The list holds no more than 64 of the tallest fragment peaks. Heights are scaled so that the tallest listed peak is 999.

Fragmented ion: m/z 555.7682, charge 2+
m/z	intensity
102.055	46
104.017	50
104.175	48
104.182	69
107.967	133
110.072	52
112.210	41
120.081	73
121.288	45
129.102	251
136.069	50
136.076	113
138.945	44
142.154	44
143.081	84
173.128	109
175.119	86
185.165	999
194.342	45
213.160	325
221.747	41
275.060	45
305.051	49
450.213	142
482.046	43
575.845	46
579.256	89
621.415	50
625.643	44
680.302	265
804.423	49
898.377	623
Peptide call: VLSMTETC[Propionamide]R
Est. probability: 75%
Alternative assignments: something else [25%]
Observed mass: 1109.522 Da
Explained peaks: 102.055 (immonium E) | 175.119 (y1) | 185.165 (a2) | 213.160 (b2) | 450.213 (y3) | 579.256 (y4) | 680.302 (y5) | 898.377 (y7)

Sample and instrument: The origin of the sample is Mus musculus. The protease used was trypsin. Instrument | Q Exactive HF. The peak lists were processed by MaxQuant, which moves fragments of known charge to their 1+ m/z.